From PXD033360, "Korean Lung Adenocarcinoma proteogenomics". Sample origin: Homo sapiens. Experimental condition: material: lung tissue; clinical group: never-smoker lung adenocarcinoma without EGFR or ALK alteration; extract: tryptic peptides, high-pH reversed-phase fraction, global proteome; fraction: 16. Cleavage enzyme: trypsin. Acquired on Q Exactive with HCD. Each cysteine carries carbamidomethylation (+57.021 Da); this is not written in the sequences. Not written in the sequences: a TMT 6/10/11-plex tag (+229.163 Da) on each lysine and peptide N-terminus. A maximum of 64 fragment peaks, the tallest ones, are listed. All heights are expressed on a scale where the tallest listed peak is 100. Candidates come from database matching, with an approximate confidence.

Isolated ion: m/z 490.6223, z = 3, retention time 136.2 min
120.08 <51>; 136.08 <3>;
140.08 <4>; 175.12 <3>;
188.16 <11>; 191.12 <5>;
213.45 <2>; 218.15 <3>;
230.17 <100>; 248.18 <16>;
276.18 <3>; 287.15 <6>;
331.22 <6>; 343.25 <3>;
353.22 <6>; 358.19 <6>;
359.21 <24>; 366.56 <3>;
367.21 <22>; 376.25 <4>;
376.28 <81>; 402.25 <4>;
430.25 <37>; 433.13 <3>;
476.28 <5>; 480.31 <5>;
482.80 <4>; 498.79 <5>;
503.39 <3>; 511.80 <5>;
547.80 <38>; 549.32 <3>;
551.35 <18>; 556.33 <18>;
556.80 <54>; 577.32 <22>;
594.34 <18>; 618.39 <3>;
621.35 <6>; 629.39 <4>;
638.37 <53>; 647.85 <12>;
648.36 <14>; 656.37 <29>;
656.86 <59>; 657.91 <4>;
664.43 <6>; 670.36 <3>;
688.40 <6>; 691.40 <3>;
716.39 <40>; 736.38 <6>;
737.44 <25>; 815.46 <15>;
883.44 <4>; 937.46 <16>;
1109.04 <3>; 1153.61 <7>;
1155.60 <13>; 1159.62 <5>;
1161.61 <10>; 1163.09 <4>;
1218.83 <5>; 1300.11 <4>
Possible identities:
- EAFRVFDK - 0.98
Modifications: only the fixed ones; Elemental formula: C63[13C]8H110N14[15N]2O17; Mass error: +0.5 ppm; Explained intensity: 57%; Bonds covered: 6 of 7; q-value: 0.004; Order not fixed by the main ion series: F6-D7
Assignments:
120.08: immonium F
230.17: intact tag
331.22: a1
359.21: b1
367.21: b4++
376.28: y1
402.25: a2
430.25: b2
511.80: y6-H2O++
547.80: b7++
549.32: a3
556.33: y7++
577.32: b3
621.35: y3-NH3
638.37: y3
716.39: b4-NH3
737.44: y4
815.46: b5-NH3